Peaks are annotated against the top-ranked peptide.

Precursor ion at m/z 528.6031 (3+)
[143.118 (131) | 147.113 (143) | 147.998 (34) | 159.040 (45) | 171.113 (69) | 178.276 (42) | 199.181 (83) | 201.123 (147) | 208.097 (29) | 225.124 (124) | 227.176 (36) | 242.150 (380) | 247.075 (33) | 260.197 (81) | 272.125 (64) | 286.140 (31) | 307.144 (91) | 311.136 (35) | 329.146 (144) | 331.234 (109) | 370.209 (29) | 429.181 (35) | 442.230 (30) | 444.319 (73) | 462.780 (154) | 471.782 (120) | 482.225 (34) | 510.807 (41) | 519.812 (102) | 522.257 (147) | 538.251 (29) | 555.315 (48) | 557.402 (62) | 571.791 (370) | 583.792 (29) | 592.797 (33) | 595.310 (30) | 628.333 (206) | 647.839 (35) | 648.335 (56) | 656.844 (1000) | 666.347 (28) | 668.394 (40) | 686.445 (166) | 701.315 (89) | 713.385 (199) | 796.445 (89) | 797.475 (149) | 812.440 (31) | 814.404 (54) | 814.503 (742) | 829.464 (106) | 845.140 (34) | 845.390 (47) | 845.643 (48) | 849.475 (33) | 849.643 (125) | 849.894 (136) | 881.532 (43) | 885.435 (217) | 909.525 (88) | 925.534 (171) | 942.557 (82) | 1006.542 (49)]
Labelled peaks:
| m/z | ion |
|---|---|
| 147.11 | y1 +K |
| 307.14 | y2 +C(+57.02) |
| 522.26 | y8++ |
| 571.79 | y9++ +V |
| 628.33 | y10++ +L |
| 656.84 | y11++ +G |
| 713.39 | y12++ +L |
| 159.04 | b1 +(+43.01)-D |
| 272.13 | b2 +L |
| 329.15 | b3 +G |
| 442.23 | b4 +L |
| 647.84 | y11-H2O++ |
| 648.34 | y11-NH3++ |
| 311.14 | b3-H2O |
Plausible peptides:
1. (+43.01)-DLGLVLRDQSHC(+57.02)K 85%
Monoisotopic mass: 1582.7886 Da; Precursor mass error: -0.7 ppm; Intensity explained: 35%; Bonds covered: 7 of 12; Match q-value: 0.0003; Protein match: Terminal uridylyltransferase 4 (TUT4, Q5TAX3); Location: 85-97; Taxon: Homo sapiens; Precursor neutral mass: 1582.787 Da; Order not shown by the fragments: L6-H11

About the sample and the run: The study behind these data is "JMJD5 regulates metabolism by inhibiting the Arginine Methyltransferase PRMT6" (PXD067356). Species listed for the study: Homo sapiens and Mus musculus. Recorded for this sample: genotype: JMJD5 wild type. Cleavage enzyme: trypsin. Instrument: Orbitrap Fusion Lumos; fragmentation: HCD.